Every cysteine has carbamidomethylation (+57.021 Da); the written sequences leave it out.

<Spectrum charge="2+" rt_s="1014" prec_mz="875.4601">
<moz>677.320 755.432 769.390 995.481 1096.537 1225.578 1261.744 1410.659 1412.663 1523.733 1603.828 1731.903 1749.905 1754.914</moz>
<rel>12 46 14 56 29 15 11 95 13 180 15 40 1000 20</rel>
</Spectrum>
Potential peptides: {"ILIGGAETPEGHEAVEK": 0.99}
Molecular formula: C76H124N20O27
Monoisotopic mass: 1748.8945 Da
Cleavages seen: 8 of 16
Taxon: Phytophthora nicotianae
Measured neutral mass: 1748.906 Da
Order not shown by the fragments: G5-A6, P9-E10, G11-E16
Peak labels:
677.320  y13++
755.432  b8
769.390  y7
995.481  y9
1096.537  y10
1225.578  y11
1410.659  y14
1523.733  y15
1603.828  b16
1749.905  p

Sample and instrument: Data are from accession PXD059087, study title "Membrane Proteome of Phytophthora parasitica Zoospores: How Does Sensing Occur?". The analysed material came from Phytophthora nicotianae. Recorded for this sample: material: zoospore flagella membrane fraction; time: zoospore stage; medium: V8 liquid medium, then 2% water agar for 7 days, zoospores released in water; extract: membrane-enriched (Mem-PER), SDS-PAGE gel band in-gel tryptic digest. Protein digestion was performed with trypsin. Tandem mass spectra were obtained on timsTOF Pro.